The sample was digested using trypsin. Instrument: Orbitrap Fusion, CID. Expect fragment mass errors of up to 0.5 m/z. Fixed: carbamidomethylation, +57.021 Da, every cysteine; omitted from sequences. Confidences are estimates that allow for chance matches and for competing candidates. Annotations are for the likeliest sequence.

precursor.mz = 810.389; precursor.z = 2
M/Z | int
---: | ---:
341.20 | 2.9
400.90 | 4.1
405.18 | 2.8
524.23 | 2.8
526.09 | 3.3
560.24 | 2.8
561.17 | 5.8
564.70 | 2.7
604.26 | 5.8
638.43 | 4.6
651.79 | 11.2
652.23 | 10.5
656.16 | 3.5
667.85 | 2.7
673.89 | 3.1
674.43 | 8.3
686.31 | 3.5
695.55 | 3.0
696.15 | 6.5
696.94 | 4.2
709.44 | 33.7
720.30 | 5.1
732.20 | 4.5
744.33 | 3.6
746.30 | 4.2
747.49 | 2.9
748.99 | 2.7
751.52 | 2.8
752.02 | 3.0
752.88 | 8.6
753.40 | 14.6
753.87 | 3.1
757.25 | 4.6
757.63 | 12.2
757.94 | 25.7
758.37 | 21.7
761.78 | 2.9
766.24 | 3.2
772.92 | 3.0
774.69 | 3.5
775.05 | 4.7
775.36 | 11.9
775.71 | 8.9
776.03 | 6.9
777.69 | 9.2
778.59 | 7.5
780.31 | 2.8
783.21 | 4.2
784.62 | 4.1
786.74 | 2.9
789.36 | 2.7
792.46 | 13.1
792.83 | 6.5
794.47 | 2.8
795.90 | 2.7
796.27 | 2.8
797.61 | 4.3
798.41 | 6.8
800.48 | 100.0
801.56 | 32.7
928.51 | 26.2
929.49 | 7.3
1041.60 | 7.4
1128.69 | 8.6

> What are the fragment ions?
y(4) (604.26) | y(6) +PV (800.48) | y(7) +K (928.51) | y(8) +I (1041.60) | y(9) +S (1128.69) | y(11)^2 +SS (651.79) | y(12)^2 +D (709.44) | b(4) (405.18) | y(13)-H2O^2 (757.94) | b(6)-H2O (561.17) | b(7)-H2O (674.43) | a(8) (792.46) | y(7) M+1 (929.49)

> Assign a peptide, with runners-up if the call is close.
#1 SDDSSSIKPVWNER (confidence 99%)

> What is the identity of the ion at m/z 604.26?
The peak at m/z 604.26 belongs to y(4), i.e. the last 4 residues (WNER), charge 1+.

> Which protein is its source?
Calcium-dependent lipid-binding (CaLB domain) family protein (At1g07310, Q9LNV0), residues 47 to 60; it is shared, with other genes numbering 3.

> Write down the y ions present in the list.
y4, y6, y7, y8, y9, y11 and y12.

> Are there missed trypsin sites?
No missed sites.